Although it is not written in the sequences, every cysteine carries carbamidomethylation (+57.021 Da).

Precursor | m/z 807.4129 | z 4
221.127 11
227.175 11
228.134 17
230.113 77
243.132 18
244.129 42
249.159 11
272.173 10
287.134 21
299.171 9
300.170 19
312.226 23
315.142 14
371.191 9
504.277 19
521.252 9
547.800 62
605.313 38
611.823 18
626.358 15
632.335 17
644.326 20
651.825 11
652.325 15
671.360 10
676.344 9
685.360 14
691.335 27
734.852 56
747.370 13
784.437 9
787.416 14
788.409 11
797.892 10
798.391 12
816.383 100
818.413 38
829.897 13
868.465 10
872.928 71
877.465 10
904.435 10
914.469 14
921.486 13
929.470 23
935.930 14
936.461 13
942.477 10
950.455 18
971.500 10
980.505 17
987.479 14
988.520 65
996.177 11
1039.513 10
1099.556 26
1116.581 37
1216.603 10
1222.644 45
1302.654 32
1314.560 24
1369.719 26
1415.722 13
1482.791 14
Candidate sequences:
- IEQVRPLVGDDFLLYSGDDGTSLEYLRR (0.90)
Modified residues: none
Monoisotopic mass: 3225.6306 Da
Precursor error: -2.5 ppm
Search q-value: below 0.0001
Measured neutral mass: 3225.622 Da
Fragment matches:
547.800	y9 2+
605.313	y10 2+
691.335	y12 2+
734.852	y13 2+
816.383	y14 2+
872.928	y15 2+
929.470	y16 2+
243.132	b2
371.191	b3
626.358	b5
1222.644	b11
611.823	b11 2+
1369.719	b12
685.360	b12 2+
1482.791	b13
676.344	b12-H2O 2+
Further peaks fit a co-eluting peptide: VVLWQGLWQSQAAK, 2+, precursor 807.44. Ions: b3 312.226, y5 504.277, y6 632.335, y7 818.413, y9 988.520, y10 1116.581, y11 1302.654

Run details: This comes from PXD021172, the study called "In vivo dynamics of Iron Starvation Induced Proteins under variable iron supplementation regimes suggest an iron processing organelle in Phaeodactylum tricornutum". Origin (species): Phaeodactylum tricornutum. Sample conditions: material: cells. Protein cleavage by trypsin. The peptides were measured on Q Exactive Plus.